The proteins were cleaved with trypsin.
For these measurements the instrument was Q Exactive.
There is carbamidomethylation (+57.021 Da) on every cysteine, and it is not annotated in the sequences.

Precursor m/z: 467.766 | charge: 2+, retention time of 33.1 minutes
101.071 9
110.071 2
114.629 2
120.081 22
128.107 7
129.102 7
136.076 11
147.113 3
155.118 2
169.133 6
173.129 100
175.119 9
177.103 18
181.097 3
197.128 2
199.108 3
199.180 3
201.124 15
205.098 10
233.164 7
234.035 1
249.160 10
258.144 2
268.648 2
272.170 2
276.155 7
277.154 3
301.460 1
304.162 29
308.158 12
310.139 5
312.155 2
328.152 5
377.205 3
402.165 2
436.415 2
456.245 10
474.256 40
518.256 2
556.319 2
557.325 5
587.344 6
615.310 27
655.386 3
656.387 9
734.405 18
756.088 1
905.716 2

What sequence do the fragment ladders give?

With a charge of 2+, the precursor at m/z 467.766 amounts to 933.517 Da as a neutral molecule.

With water plus a proton (19.018) as the starting point, the y ladder from the C-terminus reads:
y1 147.113: +128.095 = K
y2 276.155: +129.042 = E
y3 377.205: +101.050 = T
y4 474.256: +97.051 = P
y5 587.344: +113.088 = L/I
y6 734.405: +147.061 = F
Whole peptide (MH+) minus the last y ion: 200.12 = a gap, perhaps L/I + S, or T + V

Result: [200.12 Da]FLPTEK, incomplete where a mass is shown. Leu and Ile weigh the same, so both are written L.

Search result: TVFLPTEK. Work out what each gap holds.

200.12: TV, 200.116 by calculation
Whole peptide: calculated 933.517 Da, measured 933.517.

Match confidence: secure
Identified fragments:
ion	m/z
y1+	147.113
y2+	276.155
y3+	377.205
y4+	474.256
y5+	587.344
y6+	734.405
b2+	201.124
y1-H2O+	129.102
y2-H2O+	258.144
y4-H2O+	456.245
a2+	173.129
int PT-H2O	181.097
int PT	199.108
int PTE-H2O	310.139
int PTE	328.152
Imm-F	120.081